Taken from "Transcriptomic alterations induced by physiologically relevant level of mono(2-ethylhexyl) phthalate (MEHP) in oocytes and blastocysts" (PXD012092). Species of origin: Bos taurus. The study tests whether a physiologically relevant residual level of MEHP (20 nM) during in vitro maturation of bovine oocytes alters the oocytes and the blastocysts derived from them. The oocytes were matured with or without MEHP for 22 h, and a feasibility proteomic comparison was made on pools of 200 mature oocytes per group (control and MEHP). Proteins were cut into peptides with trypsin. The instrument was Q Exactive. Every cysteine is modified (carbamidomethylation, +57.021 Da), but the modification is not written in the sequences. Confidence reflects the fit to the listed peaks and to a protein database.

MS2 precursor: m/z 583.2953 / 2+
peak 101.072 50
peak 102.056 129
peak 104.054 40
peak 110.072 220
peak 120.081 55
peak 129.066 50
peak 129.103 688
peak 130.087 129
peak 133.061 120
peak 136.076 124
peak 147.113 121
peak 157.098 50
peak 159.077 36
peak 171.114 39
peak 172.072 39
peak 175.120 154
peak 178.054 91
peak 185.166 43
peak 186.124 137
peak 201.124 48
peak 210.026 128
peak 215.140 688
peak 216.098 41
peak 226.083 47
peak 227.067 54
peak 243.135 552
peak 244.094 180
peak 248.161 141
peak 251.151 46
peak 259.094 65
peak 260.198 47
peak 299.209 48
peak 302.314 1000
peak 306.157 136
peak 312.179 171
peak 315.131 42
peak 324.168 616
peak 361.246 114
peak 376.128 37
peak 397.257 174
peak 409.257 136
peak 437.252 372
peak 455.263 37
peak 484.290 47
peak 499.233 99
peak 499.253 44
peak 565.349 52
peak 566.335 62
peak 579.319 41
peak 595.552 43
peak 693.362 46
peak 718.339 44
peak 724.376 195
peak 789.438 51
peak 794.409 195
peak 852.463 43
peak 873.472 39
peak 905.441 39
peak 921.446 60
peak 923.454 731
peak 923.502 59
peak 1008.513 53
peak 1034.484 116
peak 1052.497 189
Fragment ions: immonium E = 102.056 | immonium M = 104.054 | y1-H2O = 129.103 | y1-NH3 = 130.087 | y1 = 147.113 | a2 = 215.140 | b2 = 243.135 | y2 = 248.161 | y3 = 361.246 | y5 = 579.319 | y6 = 693.362 | y7 = 794.409 | y8-H2O = 905.441 | y8 = 923.454 | y9-H2O = 1034.484 | y9 = 1052.497
Call: LEETNSMLTK
Estimated confidence: 99%
Modifications: none; Formula: C48H84N12O19S; Precursor mass error: +5.5 ppm; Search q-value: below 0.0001; Organism: Bos taurus; Order taken from the database: S6-M7